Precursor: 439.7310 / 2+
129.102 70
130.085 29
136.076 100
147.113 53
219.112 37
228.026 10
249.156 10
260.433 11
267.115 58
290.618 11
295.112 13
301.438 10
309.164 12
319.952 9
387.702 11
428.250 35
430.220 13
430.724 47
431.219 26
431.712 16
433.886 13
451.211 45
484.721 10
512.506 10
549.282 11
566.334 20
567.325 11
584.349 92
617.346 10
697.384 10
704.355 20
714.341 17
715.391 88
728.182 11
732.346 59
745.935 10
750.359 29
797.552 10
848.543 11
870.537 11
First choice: YMRPPSK - 0.95
Modified residues: none
Elemental formula: C39H63N11O10S
Monoisotopic mass: 877.4480 Da
Share of listed intensity explained: 72%
Bond coverage: 4 of 6
Neutral mass: 877.447 Da
Peak labels: 129.102 = y1-18 | 130.085 = y1-17 | 136.076 = imm. Y | 147.113 = y1 | 267.115 = a2 | 295.112 = b2 | 428.250 = y4 | 430.724 = precursor-18^2+ | 431.219 = precursor-17^2+ | 451.211 = b3 | 567.325 = y5-17 | 584.349 = y5 | 697.384 = y6-18 | 704.355 = a6 | 714.341 = b6-18 | 715.391 = y6 | 732.346 = b6

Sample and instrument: Recorded for this sample: run type: standard. The method of fragmentation was HCD. The peptides are synthetic standards.